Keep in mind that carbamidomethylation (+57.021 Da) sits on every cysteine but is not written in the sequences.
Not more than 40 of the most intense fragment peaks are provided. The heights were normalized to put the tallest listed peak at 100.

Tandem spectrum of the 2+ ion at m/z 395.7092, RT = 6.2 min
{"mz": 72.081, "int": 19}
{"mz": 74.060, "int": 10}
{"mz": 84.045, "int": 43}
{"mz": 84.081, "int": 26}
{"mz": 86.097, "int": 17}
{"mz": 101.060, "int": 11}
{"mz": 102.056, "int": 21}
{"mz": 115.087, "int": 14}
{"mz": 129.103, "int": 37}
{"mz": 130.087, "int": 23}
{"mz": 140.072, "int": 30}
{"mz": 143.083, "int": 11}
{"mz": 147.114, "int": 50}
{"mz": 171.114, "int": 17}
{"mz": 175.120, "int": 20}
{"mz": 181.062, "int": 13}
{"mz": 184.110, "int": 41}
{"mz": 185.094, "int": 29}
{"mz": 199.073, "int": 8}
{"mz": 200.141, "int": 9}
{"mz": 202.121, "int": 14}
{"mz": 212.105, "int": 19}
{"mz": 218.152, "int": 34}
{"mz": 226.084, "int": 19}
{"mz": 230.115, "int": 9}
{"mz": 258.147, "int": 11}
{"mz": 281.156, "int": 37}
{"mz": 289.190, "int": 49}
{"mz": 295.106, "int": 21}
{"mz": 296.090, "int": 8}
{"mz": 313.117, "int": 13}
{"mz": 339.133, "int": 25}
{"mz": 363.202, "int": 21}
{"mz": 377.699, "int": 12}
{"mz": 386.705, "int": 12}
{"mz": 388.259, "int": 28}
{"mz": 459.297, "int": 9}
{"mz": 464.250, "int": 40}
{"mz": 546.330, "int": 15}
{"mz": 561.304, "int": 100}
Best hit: QTPTSTR - high
Modifications: none
Matched intensity: 34%
Bonds covered: 4 of 6
Peak annotations:
{"mz": 72.081, "int": 19} = ?
{"mz": 74.060, "int": 10} = Imm-T
{"mz": 84.045, "int": 43} = Imm-Q-17
{"mz": 84.081, "int": 26} = ?
{"mz": 86.097, "int": 17} = ?
{"mz": 101.060, "int": 11} = ?
{"mz": 102.056, "int": 21} = ?
{"mz": 115.087, "int": 14} = ?
{"mz": 129.103, "int": 37} = ?
{"mz": 130.087, "int": 23} = ?
{"mz": 140.072, "int": 30} = ?
{"mz": 143.083, "int": 11} = ?
{"mz": 147.114, "int": 50} = ?
{"mz": 171.114, "int": 17} = ?
{"mz": 175.120, "int": 20} = y(1)
{"mz": 181.062, "int": 13} = ?
{"mz": 184.110, "int": 41} = ?
{"mz": 185.094, "int": 29} = ?
{"mz": 199.073, "int": 8} = ?
{"mz": 200.141, "int": 9} = ?
{"mz": 202.121, "int": 14} = a(2)
{"mz": 212.105, "int": 19} = b(2)-18
{"mz": 218.152, "int": 34} = ?
{"mz": 226.084, "int": 19} = ?
{"mz": 230.115, "int": 9} = b(2)
{"mz": 258.147, "int": 11} = ?
{"mz": 281.156, "int": 37} = y(5)^2+
{"mz": 289.190, "int": 49} = ?
{"mz": 295.106, "int": 21} = ?
{"mz": 296.090, "int": 8} = ?
{"mz": 313.117, "int": 13} = ?
{"mz": 339.133, "int": 25} = ?
{"mz": 363.202, "int": 21} = y(3)
{"mz": 377.699, "int": 12} = ?
{"mz": 386.705, "int": 12} = precursor-18^2+
{"mz": 388.259, "int": 28} = ?
{"mz": 459.297, "int": 9} = ?
{"mz": 464.250, "int": 40} = y(4)
{"mz": 546.330, "int": 15} = ?
{"mz": 561.304, "int": 100} = y(5)

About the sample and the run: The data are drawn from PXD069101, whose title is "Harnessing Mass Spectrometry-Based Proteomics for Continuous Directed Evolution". In terms of species, the sample is from Saccharomyces cerevisiae. Sample conditions: method: nano C18 LC, Orbitrap Fusion DDA, label-free. The proteins underwent trypsin digestion. The peptide ions were fragmented by HCD.